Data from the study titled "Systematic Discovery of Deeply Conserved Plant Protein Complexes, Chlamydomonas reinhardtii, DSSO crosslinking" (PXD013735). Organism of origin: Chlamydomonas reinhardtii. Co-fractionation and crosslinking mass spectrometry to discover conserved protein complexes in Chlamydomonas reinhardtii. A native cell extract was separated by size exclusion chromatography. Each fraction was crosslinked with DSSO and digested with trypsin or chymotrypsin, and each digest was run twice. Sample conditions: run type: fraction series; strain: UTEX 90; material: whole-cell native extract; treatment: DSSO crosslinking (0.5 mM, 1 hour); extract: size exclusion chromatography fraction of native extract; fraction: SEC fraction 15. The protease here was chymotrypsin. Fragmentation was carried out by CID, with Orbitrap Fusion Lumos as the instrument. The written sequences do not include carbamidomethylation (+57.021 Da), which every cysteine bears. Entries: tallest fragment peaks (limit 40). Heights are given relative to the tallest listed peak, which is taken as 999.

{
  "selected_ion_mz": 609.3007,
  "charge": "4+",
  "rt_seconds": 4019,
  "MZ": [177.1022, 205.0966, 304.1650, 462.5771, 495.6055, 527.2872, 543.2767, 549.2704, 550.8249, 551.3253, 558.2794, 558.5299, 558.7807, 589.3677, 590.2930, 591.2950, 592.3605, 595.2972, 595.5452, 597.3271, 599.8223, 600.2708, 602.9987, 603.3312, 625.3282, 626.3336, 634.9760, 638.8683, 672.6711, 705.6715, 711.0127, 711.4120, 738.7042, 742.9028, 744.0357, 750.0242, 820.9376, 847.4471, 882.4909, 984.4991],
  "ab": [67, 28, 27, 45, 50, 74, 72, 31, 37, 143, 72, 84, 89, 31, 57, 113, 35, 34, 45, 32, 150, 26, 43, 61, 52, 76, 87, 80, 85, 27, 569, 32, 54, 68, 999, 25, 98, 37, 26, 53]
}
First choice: GFVDLMRDDYVEKDRSRGIY (high)
PTMs: none
Elemental formula: C106H164N30O34S
Precursor error: -0.4 ppm
Intensity explained: 59%
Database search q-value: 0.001
Source protein: Ribulose bisphosphate carboxylase large chain (rbcL, P00877)
Location: 344-363
Measured neutral mass: 2433.174 Da
Order not shown by the fragments: G1-F2, R7-D9, Y10-Y20
Ions assigned:
mz,ion
462.5771,y11+++
591.2950,y14+++
634.9760,y15+++
672.6711,y16+++
711.0127,y17+++
744.0357,y18+++
558.2794,y18++++
205.0966,b2
304.1650,b3
177.1022,a2
558.5299,y18++++ isotope
558.7807,y18++++ 2nd isotope